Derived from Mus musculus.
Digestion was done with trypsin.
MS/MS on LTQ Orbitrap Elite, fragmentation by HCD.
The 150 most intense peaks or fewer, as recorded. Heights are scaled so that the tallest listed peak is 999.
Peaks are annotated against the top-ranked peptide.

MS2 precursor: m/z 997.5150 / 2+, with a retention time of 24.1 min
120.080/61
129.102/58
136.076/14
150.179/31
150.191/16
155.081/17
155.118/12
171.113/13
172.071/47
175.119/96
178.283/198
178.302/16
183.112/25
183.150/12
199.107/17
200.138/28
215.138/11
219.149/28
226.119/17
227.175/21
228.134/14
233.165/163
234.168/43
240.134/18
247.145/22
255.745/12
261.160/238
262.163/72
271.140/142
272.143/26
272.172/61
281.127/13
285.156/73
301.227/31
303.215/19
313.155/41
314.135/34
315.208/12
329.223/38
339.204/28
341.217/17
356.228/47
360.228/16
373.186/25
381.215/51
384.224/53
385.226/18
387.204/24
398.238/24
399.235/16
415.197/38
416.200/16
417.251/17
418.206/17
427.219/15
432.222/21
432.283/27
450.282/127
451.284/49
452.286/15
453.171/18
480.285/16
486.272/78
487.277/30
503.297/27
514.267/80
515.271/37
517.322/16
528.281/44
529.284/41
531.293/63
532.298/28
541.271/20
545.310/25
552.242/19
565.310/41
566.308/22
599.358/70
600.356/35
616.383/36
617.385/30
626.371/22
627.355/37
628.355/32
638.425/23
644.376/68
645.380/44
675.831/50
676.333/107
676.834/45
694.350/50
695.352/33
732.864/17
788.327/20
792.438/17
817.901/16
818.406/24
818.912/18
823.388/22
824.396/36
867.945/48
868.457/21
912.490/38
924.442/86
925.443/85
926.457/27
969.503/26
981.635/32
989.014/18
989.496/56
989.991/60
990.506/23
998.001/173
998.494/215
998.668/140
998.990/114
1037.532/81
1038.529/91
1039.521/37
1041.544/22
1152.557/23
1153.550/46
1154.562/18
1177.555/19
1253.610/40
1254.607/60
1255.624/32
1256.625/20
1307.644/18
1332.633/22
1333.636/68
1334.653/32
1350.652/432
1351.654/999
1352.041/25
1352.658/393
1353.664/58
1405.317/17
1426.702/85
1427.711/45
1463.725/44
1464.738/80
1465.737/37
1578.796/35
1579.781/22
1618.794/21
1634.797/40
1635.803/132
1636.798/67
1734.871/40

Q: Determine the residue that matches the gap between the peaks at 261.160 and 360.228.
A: The residue mass of valine (V) is 99.068, which matches the gap of 99.068.

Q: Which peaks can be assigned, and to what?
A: y1 +R 175.119, y2 +K 303.215, y3 +F 450.282, y4 +D 565.310, y5 +E 694.350, y6 +E 823.388, y7 +T 924.442, y8 +I 1037.532, y9 +D 1152.557, y10 +T 1253.610, y11 +P 1350.652, y11^2+ 675.831, y12 +L 1463.725, y14 +GN 1634.797, y14^2+ 817.901, b2 +LF 261.160, b3 +V 360.228, b4 +G 417.251, b5 +N 531.293, b6 +L 644.376, y5-18 676.333, y11-18 1332.633, y11-17 1333.636, b4-18 399.235, b5-17 514.267, b6-18 626.371, b6-17 627.355, a2 233.165, a5 503.297, a6 616.383, prec-17^2+ 989.014, VGN internal 271.140, GNL internal 285.156, PTD internal 314.135, VGNL internal 384.224, FVGN internal 418.206, LPTD internal 427.219, immonium F 120.080, a2 iso1 234.168, b2 iso1 262.163, VGN internal iso1 272.143, VGNL internal iso1 385.226, y3 iso1 451.284, y3 iso2 452.286, b5-17 iso1 515.271, b5 iso1 532.298, y4 iso1 566.308, a6 iso1 617.385, b6 iso1 645.380, y5 iso1 695.352, y14^2+ iso1 818.406, y14^2+ iso2 818.912, y7 iso1 925.443, y8 iso1 1038.529, y10 iso1 1254.607

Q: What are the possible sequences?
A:
* LFVGNLPTDITEEDFKR (99%)

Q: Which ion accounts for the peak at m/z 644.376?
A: The ion b6 gives the peak at m/z 644.376; it corresponds to the first 6 residues (LFVGNL), charge 1+.

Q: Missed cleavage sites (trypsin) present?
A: 1, after K16.

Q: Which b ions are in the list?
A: b2, b3, b4, b5 and b6.